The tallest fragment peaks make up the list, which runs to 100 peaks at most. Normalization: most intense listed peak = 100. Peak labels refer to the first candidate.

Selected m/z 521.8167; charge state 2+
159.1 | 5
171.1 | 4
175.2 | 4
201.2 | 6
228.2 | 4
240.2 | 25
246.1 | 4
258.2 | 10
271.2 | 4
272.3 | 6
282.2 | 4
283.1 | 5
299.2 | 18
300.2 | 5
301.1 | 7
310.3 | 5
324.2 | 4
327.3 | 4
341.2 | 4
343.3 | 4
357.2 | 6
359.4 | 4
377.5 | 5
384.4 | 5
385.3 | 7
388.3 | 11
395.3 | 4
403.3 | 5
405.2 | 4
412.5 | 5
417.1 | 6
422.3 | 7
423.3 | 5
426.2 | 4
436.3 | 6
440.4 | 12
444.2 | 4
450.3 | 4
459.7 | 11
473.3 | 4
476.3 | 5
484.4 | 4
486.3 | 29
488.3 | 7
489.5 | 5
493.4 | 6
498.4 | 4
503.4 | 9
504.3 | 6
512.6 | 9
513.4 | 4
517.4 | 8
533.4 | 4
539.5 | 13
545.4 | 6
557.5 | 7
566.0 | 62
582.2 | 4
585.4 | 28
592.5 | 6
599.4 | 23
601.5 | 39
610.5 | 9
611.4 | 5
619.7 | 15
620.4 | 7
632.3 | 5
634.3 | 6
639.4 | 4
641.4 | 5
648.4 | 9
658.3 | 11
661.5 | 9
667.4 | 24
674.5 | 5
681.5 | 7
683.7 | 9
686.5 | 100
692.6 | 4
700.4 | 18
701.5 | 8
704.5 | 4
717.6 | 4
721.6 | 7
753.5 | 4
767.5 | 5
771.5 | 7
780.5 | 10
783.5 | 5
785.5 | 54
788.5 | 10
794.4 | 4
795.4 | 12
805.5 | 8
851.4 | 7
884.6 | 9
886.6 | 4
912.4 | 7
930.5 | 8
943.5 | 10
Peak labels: [(159.1, "b2"), (175.2, "y1"), (240.2, "b3-H2O"), (258.2, "b3"), (272.3, "y2"), (357.2, "b4"), (385.3, "y3"), (486.3, "y4"), (585.4, "y5"), (658.3, "b7"), (686.5, "y6"), (753.5, "b8-H2O"), (767.5, "y7-H2O"), (771.5, "b8"), (785.5, "y7"), (884.6, "y8")]
Candidate: GTVVTVTLPR - high
Mods: none | Cleavages seen: 8 of 9

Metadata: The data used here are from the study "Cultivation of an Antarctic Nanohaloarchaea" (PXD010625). Recorded for this sample: run type: fraction series; organism: Candidatus Nanohaloarchaeum antarcticus with Halorubrum lacusprofundi (enrichment co-culture); material: cells (whole cell protein extract); extract: SDS-PAGE gel slice, in-gel trypsin digest; fraction: gel slice 95-175 kDa. For digestion, trypsin was used. Instrument used: Orbitrap Fusion Lumos. The fragment scans are low resolution (about ±0.5 m/z).